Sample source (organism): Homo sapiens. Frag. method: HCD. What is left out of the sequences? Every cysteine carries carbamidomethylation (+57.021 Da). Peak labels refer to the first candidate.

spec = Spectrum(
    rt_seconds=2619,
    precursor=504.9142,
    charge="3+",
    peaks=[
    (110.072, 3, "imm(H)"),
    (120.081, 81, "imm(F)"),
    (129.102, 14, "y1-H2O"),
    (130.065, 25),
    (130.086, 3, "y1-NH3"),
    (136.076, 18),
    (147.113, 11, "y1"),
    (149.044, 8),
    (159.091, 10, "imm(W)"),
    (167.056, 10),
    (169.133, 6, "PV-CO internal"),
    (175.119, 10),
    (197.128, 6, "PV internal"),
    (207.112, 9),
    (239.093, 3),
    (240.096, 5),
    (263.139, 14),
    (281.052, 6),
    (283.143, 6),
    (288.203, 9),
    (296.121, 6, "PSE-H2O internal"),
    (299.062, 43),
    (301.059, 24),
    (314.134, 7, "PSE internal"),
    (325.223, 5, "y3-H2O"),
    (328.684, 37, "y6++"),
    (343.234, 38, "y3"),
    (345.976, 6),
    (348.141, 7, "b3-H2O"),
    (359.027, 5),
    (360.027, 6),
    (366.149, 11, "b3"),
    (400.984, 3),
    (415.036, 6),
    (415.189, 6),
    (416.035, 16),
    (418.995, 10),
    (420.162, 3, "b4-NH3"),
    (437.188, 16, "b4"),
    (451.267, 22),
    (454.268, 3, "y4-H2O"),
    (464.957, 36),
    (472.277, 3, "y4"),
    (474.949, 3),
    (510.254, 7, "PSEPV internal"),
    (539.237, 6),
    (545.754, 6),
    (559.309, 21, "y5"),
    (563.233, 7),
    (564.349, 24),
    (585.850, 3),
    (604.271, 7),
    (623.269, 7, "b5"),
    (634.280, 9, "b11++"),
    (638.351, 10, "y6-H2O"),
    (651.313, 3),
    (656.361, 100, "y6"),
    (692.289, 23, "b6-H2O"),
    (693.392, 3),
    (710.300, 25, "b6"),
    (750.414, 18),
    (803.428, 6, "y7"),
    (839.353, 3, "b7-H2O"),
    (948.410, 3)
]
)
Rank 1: NNHAWSFPSEPVK (prob. 0.99)
Elemental formula: C69H97N19O20
Share of listed intensity explained: 55%
Protein: Natural cytotoxicity triggering receptor 1 (NCR1, O76036)
Location: 195-207
Taxon: Homo sapiens
Neutral mass: 1511.721 Da